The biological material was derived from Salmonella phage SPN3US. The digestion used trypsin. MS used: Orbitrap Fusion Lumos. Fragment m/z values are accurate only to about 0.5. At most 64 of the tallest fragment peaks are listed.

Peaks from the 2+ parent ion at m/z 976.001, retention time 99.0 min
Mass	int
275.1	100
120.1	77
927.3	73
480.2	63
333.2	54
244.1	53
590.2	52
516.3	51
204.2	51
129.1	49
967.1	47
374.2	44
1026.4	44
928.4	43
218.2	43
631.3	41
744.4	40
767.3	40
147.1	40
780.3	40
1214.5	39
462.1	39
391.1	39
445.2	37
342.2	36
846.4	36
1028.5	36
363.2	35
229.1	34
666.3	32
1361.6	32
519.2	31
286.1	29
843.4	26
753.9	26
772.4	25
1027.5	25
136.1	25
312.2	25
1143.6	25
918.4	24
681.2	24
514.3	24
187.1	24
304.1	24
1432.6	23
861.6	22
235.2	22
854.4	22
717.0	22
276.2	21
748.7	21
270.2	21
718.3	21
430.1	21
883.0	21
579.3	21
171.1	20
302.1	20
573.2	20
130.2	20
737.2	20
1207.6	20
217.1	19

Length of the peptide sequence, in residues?
Number of residues: 19.

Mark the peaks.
{"y1 +K": 147.1, "y2 +G": 204.2, "y3 +A": 275.1, "y4 +V": 374.2, "y5 +A": 445.2, "y6 +A": 516.3, "y7 +D": 631.3, "y8 +L": 744.4, "y9 +V": 843.4, "y10 +K(cam)": 1028.5, "y11 +D": 1143.6, "y12 +A": 1214.5, "y13 +F": 1361.6, "y13^2+": 681.2, "y14 +A": 1432.6, "y14^2+": 717.0, "y16^2+ +FQ": 854.4, "y17^2+ +G": 883.0, "y18^2+ +A": 918.4, "b2 +DA": 187.1, "b3 +G": 244.1, "b4 +F": 391.1, "b5 +Q": 519.2, "b6 +A": 590.2, "b7 +F": 737.2, "b11": 1207.6, "b13^2+ +LD": 718.3, "b14^2+ +A": 753.9, "y1-H2O": 129.1, "b6-NH3": 573.2, "precursor-H2O^2+": 967.1, "imm(F)": 120.1}

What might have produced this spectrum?
DAGFQAFADK(cam)VLDAAVAGK
Confidence in the match: high

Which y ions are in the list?
y1, y2, y3, y4, y5, y6, y7, y8, y9, y10, y11, y12, y13, y14, y16, y17 and y18.